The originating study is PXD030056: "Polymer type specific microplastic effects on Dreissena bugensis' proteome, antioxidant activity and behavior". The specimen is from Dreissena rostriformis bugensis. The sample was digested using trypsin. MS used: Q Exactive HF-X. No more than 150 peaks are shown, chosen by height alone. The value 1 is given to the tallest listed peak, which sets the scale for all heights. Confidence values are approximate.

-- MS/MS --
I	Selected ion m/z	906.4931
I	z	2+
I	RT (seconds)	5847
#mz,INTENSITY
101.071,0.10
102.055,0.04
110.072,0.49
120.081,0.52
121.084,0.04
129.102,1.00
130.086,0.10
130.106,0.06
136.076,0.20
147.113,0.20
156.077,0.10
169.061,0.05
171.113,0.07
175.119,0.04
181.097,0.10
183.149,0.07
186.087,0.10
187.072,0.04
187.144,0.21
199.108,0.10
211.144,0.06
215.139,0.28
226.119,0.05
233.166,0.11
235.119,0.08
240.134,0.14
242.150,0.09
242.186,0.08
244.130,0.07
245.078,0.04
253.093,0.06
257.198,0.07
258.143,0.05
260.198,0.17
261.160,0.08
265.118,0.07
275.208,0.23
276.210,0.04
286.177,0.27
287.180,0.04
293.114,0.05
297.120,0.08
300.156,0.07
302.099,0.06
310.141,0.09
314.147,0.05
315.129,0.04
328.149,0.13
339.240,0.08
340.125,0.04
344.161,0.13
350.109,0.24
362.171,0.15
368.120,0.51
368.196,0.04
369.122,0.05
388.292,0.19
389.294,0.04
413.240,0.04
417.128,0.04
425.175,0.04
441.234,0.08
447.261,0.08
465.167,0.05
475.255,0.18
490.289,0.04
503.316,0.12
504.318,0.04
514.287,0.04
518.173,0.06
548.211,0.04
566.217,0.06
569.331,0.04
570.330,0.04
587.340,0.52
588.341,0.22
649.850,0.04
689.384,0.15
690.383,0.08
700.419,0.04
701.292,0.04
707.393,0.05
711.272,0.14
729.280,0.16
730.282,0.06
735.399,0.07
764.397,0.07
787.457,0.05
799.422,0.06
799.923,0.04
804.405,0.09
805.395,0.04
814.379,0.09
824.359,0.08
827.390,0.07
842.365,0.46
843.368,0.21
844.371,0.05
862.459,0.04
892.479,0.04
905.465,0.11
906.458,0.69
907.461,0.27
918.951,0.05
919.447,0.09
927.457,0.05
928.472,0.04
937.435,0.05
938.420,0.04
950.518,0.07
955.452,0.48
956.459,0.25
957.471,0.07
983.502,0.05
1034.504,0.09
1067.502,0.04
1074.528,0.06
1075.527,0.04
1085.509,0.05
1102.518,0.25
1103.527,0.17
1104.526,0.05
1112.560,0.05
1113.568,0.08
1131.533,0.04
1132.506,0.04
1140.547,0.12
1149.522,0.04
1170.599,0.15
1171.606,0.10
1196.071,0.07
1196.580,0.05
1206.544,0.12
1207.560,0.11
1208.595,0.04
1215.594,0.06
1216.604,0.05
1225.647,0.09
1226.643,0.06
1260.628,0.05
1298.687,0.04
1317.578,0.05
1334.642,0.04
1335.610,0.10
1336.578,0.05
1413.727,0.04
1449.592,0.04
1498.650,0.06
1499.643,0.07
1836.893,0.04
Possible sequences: unknown
Measured neutral mass: 1810.972 Da